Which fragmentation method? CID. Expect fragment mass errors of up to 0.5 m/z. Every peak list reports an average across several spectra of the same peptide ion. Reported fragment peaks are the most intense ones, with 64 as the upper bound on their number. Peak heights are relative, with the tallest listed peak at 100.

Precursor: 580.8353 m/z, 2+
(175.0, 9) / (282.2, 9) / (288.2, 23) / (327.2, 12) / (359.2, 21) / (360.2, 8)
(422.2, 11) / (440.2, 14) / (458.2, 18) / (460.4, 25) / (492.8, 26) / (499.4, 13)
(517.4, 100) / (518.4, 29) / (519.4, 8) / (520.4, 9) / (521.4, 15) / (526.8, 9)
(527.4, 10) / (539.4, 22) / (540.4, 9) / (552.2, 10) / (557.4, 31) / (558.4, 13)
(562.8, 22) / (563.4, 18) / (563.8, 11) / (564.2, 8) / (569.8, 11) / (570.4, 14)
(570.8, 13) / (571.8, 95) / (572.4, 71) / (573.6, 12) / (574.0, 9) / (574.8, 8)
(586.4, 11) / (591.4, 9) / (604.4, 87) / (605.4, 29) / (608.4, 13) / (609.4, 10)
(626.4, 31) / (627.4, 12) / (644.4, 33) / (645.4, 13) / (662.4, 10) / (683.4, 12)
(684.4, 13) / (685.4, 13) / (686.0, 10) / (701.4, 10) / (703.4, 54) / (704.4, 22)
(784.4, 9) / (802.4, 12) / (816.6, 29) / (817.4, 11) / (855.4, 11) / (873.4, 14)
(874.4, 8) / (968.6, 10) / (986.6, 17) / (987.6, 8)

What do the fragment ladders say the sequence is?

Precursor record: m/z 580.8353 | charge 2+ | neutral mass 1159.656 Da.

In the y series, reading runs from the C-terminus and begins at water plus a proton (19.018):
y1 175.0: +156.0 = R
y2 288.2: +113.2 = L/I
y3 359.2: +71.0 = A
y4 460.4: +101.2 = T
y5 517.4: +57.0 = G
y6 604.4: +87.0 = S
y7 703.4: +99.0 = V
y8 816.6: +113.2 = L/I
Interval from the last y ion to the full peptide (MH+): 344.1 = a gap that this step does not resolve

b series | from N-terminus | start H+ (1.007):
b(n) 458.2: +457.2 = a gap that this step does not resolve
b(n) 557.4: +99.2 = V
b(n) 644.4: +87.0 = S
b(n) 701.4: +57.0 = G
b(n) 802.4: +101.0 = T
b(n) 873.4: +71.0 = A
b(n) 986.6: +113.2 = L/I
Last b -> MH+ - H2O (whole peptide): 156.1 = R

These singly charged ions give only part of the sequence: [344.1 Da]LVSGTALR. L is written for L/I.

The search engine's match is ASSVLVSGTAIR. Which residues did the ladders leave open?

344.1 Da is ASSV, whose residues add up to 344.170.
Whole peptide: calculated 1159.656 Da, measured 1159.656.

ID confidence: 99%
Fragment matches: 175.0 y1 | 288.2 y2 | 327.2 b4-H2O | 359.2 y3 | 440.2 b5-H2O | 458.2 b5 | 460.4 y4 | 517.4 y5 | 518.4 y5 iso1 | 539.4 b6-H2O | 540.4 b6-H2O iso1 | 557.4 b6 | 558.4 b6 iso1 | 571.8 prec-H2O(2+) | 586.4 y6-H2O | 604.4 y6 | 605.4 y6 iso1 | 626.4 b7-H2O | 627.4 b7-H2O iso1 | 644.4 b7 | 645.4 b7 iso1 | 683.4 b8-H2O | 701.4 b8 | 703.4 y7 | 704.4 y7 iso1 | 784.4 b9-H2O | 802.4 b9 | 816.6 y8 | 817.4 y8 iso1 | 855.4 b10-H2O | 873.4 b10 | 874.4 b10 iso1 | 968.6 b11-H2O | 986.6 b11 | 987.6 b11 iso1